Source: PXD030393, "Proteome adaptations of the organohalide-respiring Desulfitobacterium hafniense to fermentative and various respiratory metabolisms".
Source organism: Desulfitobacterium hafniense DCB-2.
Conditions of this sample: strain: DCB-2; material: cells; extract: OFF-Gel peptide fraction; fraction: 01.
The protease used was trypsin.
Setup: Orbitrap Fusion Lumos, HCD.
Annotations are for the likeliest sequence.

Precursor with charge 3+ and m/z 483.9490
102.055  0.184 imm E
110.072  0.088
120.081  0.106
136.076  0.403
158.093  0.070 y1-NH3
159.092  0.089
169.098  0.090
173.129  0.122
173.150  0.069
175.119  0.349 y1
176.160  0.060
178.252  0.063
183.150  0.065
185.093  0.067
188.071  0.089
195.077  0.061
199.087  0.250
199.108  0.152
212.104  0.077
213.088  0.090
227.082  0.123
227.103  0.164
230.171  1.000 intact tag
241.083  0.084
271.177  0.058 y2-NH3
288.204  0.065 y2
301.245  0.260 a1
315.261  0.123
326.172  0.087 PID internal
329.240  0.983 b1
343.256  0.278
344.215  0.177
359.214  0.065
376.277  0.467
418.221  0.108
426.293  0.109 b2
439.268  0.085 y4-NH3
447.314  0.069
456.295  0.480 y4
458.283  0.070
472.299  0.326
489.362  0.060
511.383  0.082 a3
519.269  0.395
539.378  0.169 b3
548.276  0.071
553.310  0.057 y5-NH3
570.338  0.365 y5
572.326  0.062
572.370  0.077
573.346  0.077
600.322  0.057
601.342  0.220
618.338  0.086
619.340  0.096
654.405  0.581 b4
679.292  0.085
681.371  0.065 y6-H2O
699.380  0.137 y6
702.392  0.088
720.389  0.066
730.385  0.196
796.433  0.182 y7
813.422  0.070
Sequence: [+229.1629]-VPIDPENPALR
Probability: 0.99
PTMs: a TMT 6/10/11-plex tag on the N-terminus
Calculated monoisotopic mass: 1448.8190 Da
Error: +4.2 ppm
Explained intensity: 49%
Bond coverage: 9 of 10
From protein: Hydrogenase, Fe-only (Dhaf_4621, B8FXM1)
Residues: 69-79
Organism: Desulfitobacterium hafniense
Measured neutral mass: 1448.825 Da
Order not fixed by the main ion series: P8-A9